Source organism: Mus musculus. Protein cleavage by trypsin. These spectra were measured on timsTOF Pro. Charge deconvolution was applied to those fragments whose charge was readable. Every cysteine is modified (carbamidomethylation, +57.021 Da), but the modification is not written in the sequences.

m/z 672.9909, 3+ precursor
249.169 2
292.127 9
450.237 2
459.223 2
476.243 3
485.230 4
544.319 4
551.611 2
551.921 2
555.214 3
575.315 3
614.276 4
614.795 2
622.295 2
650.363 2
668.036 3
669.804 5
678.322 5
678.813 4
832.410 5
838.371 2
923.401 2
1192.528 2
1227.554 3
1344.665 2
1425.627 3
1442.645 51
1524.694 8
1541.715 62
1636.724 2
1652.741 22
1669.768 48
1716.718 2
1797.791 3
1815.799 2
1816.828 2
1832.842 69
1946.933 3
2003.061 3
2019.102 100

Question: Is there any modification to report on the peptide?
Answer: No, none to report.

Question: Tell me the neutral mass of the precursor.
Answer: It is 2015.951 Da, since (m/z − 1.00728) × 3 gives that value.

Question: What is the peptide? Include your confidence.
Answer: ALYQVSQEEHCQLQQR
Posterior probability: 99%

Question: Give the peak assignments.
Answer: 292.13: int(YQ); 459.22: b4-NH3+; 476.24: b4+; 485.23: y7++; 544.32: y4+; 575.32: b5+; 614.28: y9++; 669.80: y10-NH3++; 678.32: y10++; 832.41: y6+; 1227.55: y9+; 1425.63: y11-NH3+; 1442.65: y11+; 1524.69: y12-NH3+; 1541.72: y12+; 1652.74: y13-NH3+; 1669.77: y13+; 1815.80: y14-NH3+; 1832.84: y14+

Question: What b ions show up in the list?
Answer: b4 and b5.

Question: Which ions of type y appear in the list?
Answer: y4, y6, y7, y9, y10, y11, y12, y13 and y14.

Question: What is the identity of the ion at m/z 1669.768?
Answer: Identity of m/z 1669.768: y13+ - the last 13 residues (QVSQEEHCQLQQR), charge 1+.

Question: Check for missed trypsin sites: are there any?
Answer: None.